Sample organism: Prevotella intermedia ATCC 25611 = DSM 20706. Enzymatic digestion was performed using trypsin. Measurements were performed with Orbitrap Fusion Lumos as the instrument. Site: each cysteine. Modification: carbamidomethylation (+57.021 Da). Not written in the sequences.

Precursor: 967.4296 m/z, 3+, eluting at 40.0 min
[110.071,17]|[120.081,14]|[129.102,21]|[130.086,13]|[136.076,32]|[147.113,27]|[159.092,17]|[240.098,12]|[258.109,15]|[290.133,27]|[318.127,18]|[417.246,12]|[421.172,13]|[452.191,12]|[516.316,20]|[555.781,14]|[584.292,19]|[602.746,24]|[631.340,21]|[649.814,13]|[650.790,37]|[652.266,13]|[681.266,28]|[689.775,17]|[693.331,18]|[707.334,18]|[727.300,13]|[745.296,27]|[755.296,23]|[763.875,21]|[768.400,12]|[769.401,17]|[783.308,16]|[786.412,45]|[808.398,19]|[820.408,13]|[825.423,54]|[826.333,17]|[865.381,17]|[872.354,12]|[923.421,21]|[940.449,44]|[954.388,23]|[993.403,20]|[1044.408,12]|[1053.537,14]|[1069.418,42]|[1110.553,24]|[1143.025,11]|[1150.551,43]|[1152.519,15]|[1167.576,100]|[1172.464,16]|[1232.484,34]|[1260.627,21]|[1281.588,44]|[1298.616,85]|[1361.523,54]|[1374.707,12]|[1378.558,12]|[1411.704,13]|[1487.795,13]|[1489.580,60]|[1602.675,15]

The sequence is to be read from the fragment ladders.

The precursor's neutral mass is 2899.267 Da, given m/z 967.4296 and charge 3+.

Series: y; read from: C-terminus; start: water plus a proton (19.018):
y1 147.113: +128.095 = K
y? 417.246: +270.133 = a gap that could be N + R
y? 516.316: +99.070 = V
y? 631.340: +115.024 = D
y? 768.400: +137.060 = H
y? 825.423: +57.023 = G
y? 940.449: +115.026 = D
y? 1053.537: +113.088 = L/I
y? 1110.553: +57.016 = G
y? 1167.576: +57.023 = G
y? 1298.616: +131.040 = M
y? 1411.704: +113.088 = L/I
MH+ exceeds the last y ion by 1488.57, corresponding to a gap, not read here

Take a proton (1.007) as the start and read the b series from the N-terminus:
b2 318.127: +317.120 = a gap that could be M + W
b? 755.296: +437.169 = a gap, not read here
b? 826.333: +71.037 = A
b? 954.388: +128.055 = Q
b? 1069.418: +115.030 = D
b? 1232.484: +163.066 = Y
b? 1361.523: +129.039 = E
b? 1489.580: +128.057 = Q
b? 1602.675: +113.095 = L/I

These steps get as far as [gap 317.120][gap 437.169]AQDYEQLMGGLDGHDV[gap 270.133]K, leaving the gaps open. L is written for L/I.

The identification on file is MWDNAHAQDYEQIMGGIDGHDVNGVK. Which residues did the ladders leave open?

317.120 = MW (calculated 317.120)
437.169 = DNAH (calculated 437.166)
270.133 = NGV (calculated 270.133)
Whole peptide: calculated 2899.265 Da, measured 2899.267.

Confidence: firm, 99%
Assigned peaks:
  110.071 H immonium
  129.102 y_1-H2O
  130.086 y_1-NH3
  136.076 Y immonium
  147.113 y_1
  159.092 W immonium
  240.098 int(EQ-H2O)
  258.109 int(EQ)
  290.133 a_2
  318.127 b_2
  417.246 y_4
  421.172 int(YEQ)
  452.191 int(HAQD)
  516.316 y_5
  555.781 y_11++
  584.292 y_12++
  631.340 y_6
  649.814 y_13++
  681.266 b_11++
  727.300 a_6
  745.296 b_12++
  755.296 b_6
  768.400 y_7
  808.398 y_8-NH3
  825.423 y_8
  826.333 b_7
  923.421 y_9-NH3
  940.449 y_9
  954.388 b_8
  1053.537 y_10
  1069.418 b_9
  1110.553 y_11
  1150.551 y_12-NH3
  1167.576 y_12
  1232.484 b_10
  1281.588 y_13-NH3
  1298.616 y_13
  1361.523 b_11
  1411.704 y_14
  1489.580 b_12
  1602.675 b_13